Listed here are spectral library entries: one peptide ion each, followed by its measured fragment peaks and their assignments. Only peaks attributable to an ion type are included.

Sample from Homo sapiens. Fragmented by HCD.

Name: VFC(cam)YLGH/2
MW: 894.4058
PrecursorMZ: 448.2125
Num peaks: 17
110.071 31 imm(H)
120.081 100 imm(F)
133.043 11 imm(C(cam))
136.076 26 imm(Y)
156.077 52 y1
195.088 8 y2-H2O
213.098 49 y2
219.149 44 a2
247.144 6 b2
296.106 11 internal C(cam)Y-CO
308.106 10 internal FC(cam)
324.101 9 internal C(cam)Y
326.182 16 y3
437.185 3 internal C(cam)YL
489.248 14 y4
649.274 20 y5
796.347 6 y6
How sure: 99%

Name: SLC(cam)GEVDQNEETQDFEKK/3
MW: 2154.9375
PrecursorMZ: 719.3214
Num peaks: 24
173.128 100 a2
201.123 23 b2
218.059 9 internal C(cam)G
244.092 9 internal DQ
275.207 13 y2
347.101 33 internal C(cam)GE
446.170 6 internal C(cam)GEV
551.317 11 y4
652.613 11 y16+++
666.344 8 y5
689.810 9 y11-NH3++
755.832 14 y12++
756.336 15 y12++ 13C
805.369 16 y13++
869.892 8 y14++
889.891 7 y15-NH3++
895.457 15 y7
898.404 30 y15++
969.906 13 y16-NH3++
978.419 39 y16++
1024.493 13 y8
1153.535 9 y9
1267.567 11 y10
1510.650 9 y12
How sure: 99%

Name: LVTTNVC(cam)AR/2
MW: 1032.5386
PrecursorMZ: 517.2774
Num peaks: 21
175.107 4 internal TT-CO
175.120 6 y1
185.092 4 internal TT-H2O
185.165 62 a2
201.123 1 internal VT
203.103 4 internal TT
213.159 18 b2
246.156 3 y2
314.206 4 b3
389.162 4 y3-NH3
406.186 11 y3
451.726 2 y8-H2O++
505.253 8 y4
508.270 4 precursor-H2O++
602.270 2 y5-NH3
619.298 23 y5
720.345 21 y6
803.383 1 y7-H2O
804.370 3 y7-NH3
821.393 100 y7
920.458 6 y8
How sure: 99%

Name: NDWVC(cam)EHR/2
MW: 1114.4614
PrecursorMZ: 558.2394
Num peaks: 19
159.092 63 imm(W)
175.119 24 y1
202.083 13 a2
230.078 24 b2
301.131 5 y4++
302.115 5 internal DW
312.178 28 y2
399.129 5 b3-NH3
416.157 29 b3
435.191 22 y6-NH3++
441.221 13 y3
443.704 11 y6++
549.725 6 precursor-NH3++
584.223 5 y4-NH3
601.252 100 y4
683.297 6 y5-NH3
700.320 82 y5
886.399 41 y6
1001.422 5 y7
How sure: 99%

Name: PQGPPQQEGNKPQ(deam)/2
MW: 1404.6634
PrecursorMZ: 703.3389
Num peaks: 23
127.087 14 internal GP-CO
155.082 11 internal GP
198.124 17 a2
209.092 9 b2-NH3
226.119 66 b2
245.114 100 y2
283.141 42 b3
373.209 11 y3
380.192 11 b4
562.272 30 y10++
605.305 13 b6
673.316 9 y6
694.825 14 precursor-NH3++
733.364 10 b7
862.406 17 b8
919.425 9 b9
1026.487 28 y9
1033.472 15 b10
1123.540 29 y10
1161.568 19 b11
1163.538 12 y11-NH3
1180.560 75 y11
1291.593 10 y12-NH3
How sure: 99%

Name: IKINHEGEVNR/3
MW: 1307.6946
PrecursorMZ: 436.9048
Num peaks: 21
110.072 47 imm(H)
175.119 48 y1
200.139 10 internal IN-CO
228.134 13 internal IN
242.186 8 b2
252.108 12 internal NH
289.161 11 y2
365.193 9 internal INH
388.228 35 y3
420.700 46 y7++
477.722 29 y8++
493.287 9 internal KINH
525.752 37 y9-NH3++
534.262 27 y9++
574.293 100 y5
589.801 10 y10-NH3++
598.309 25 y10++
685.319 9 y6-H2O
703.334 69 y6
840.390 13 y7
954.436 11 y8
How sure: 99%